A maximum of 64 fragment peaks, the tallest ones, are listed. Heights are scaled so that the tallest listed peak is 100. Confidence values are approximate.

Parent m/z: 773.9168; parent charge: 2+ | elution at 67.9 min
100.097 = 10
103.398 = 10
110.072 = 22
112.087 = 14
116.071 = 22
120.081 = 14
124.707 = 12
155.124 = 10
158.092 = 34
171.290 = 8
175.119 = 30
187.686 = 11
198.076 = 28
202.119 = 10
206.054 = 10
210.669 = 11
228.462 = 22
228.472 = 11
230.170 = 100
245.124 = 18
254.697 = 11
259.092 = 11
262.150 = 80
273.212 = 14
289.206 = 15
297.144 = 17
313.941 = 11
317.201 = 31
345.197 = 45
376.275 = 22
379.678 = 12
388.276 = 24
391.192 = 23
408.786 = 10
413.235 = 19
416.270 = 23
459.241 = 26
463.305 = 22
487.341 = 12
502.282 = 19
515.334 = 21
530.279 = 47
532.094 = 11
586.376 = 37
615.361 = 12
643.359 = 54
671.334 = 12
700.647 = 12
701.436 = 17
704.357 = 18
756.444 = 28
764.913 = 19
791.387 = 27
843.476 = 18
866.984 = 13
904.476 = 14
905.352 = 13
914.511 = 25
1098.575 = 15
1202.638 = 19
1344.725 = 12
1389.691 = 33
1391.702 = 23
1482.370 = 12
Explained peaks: 175.12 -> y1, 262.15 -> y2, 391.19 -> y3, 704.36 -> y6, 791.39 -> y7, 904.48 -> y8, 1202.64 -> y11, 345.20 -> b1, 459.24 -> b2, 530.28 -> b3, 643.36 -> b4, 756.44 -> b5, 843.48 -> b6, 914.51 -> b7, 158.09 -> y1-17, 245.12 -> y2-17, 317.20 -> a1, 502.28 -> a3, 615.36 -> a4, 764.91 -> parent-18^2, 259.09 -> internal EE, 112.09 -> immonium R-17, 230.17 -> tag ion
Call: [TMT6plex]-DNALLSAIEESR
Conf.: 99%
Not ruled out: none in contention
Modified residues: a TMT 6/10/11-plex tag on the N-terminus; Formula: C62[13C]4H112N17[15N]O24; Theoretical neutral mass: 1545.8201 Da; Precursor mass error: -0.7 ppm; Intensity explained: 52%; Bonds covered: 10 of 11; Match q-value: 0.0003; Precursor neutral mass: 1545.819 Da; Residues the ladder does not order: I8-E9

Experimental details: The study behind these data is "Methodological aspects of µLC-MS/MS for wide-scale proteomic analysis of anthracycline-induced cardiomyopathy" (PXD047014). The analysed material came from Oryctolagus cuniculus. LV myocardium lysed in SDC/urea, TCEP/MMTS, acetone precipitation, Lys-C/trypsin digestion, TMT 10-plex labelling and pooling, high-pH reversed-phase fractionation, microflow (HALO C18, 1 mm) or nanoflow LC on Q Exactive Plus, positive mode MS2. The sample: strain: New Zealand White; material: left ventricular myocardium; tmt channels: daunorubicin-treated and saline control, 3 animals each. Enzymatic digestion was performed using trypsin. How were the ions fragmented? By HCD.